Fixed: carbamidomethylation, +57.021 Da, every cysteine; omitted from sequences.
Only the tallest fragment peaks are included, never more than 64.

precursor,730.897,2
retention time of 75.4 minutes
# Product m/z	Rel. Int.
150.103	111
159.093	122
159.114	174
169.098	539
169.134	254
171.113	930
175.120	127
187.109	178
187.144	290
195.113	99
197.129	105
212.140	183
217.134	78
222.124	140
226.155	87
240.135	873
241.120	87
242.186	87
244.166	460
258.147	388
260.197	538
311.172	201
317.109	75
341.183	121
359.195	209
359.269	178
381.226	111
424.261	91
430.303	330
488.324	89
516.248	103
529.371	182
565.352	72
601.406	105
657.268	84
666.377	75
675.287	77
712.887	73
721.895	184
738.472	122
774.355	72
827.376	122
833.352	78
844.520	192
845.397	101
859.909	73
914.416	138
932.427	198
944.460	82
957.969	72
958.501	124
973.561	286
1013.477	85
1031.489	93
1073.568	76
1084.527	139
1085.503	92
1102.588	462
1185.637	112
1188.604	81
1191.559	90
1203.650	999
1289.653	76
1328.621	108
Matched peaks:
* 260.197 = y2
* 359.269 = y3
* 430.303 = y4
* 529.371 = y5
* 844.520 = y8
* 973.561 = y9
* 1102.588 = y10
* 1203.650 = y11
* 666.377 = y12^2
* 258.147 = b2
* 359.195 = b3
* 833.352 = b7
* 932.427 = b8
* 1031.489 = b9
* 516.248 = b9^2
* 242.186 = y2-H2O
* 1185.637 = y11-H2O
* 240.135 = b2-H2O
* 241.120 = b2-NH3
* 341.183 = b3-H2O
* 914.416 = b8-H2O
* 1013.477 = b9-H2O
* 1084.527 = b10-H2O
* 1085.503 = b10-NH3
* 721.895 = precursor-H2O^2
* 171.113 = int VA
Putative IDs:
#1 [+42.0106]-SKTEEDTVVAVLK (high, 85%)
#2 other (very low, 15%)
Modified residues: acetylation on the N-terminus
Monoisotopic mass: 1459.7770 Da
Intensity explained: 58%

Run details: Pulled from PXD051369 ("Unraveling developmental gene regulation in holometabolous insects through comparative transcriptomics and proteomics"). Species: Bombyx mori. Proteins were subjected to digestion with trypsin. The fragmentation method was HCD, and the measurements were made on Orbitrap Exploris 480.